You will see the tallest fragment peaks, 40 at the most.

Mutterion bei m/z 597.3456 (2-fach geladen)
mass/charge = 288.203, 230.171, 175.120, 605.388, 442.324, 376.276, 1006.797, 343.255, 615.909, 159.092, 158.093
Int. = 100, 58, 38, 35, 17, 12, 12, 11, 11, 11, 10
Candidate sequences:
  [TMT6plex]-LVYWDIR, 0.99
PTMs: a TMT 6/10/11-plex tag on the N-terminus | Formula: C55[13C]4H89N12[15N]O13 | Mass error: -3.4 ppm | Explained intensity: 89% | Bond coverage: 5 of 6 | Organism: Danio rerio
Ions assigned: y1-NH3 = 158.093, immonium W = 159.092, y1 = 175.120, intact tag = 230.171, y2 = 288.203, b1 = 343.255, b2 = 442.324, b3 = 605.388

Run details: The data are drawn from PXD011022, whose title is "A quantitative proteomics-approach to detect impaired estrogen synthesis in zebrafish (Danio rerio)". The analysed material came from Danio rerio. Sample conditions: material: testis; time: 21 days exposure. Digestion was done with trypsin. Data acquired on Q Exactive.